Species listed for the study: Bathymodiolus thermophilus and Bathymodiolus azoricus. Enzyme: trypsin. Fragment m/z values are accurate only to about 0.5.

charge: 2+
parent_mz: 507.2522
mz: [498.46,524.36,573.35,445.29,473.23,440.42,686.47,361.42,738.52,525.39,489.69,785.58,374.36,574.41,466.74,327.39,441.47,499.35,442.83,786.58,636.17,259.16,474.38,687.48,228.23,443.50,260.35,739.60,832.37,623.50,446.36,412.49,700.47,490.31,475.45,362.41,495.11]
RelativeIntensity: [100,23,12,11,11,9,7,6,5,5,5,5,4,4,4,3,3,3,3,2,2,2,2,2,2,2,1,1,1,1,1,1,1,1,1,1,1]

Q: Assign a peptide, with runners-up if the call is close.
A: QM(+15.99)DVYTIK
Estimated confidence: 99%

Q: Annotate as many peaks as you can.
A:
259.16  b(2)-NH3
361.42  y(3)
362.41  y(3) M+1
374.36  b(3)-NH3
473.23  b(4)-NH3
474.38  b(4)-NH3 M+1
490.31  b(4)
498.46  precursor-H2O++
524.36  y(4)
525.39  y(4) M+1
738.52  y(6)
739.60  y(6) M+1

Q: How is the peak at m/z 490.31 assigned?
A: m/z 490.31 = b(4); the first 4 residues (QMDV), charge 1+.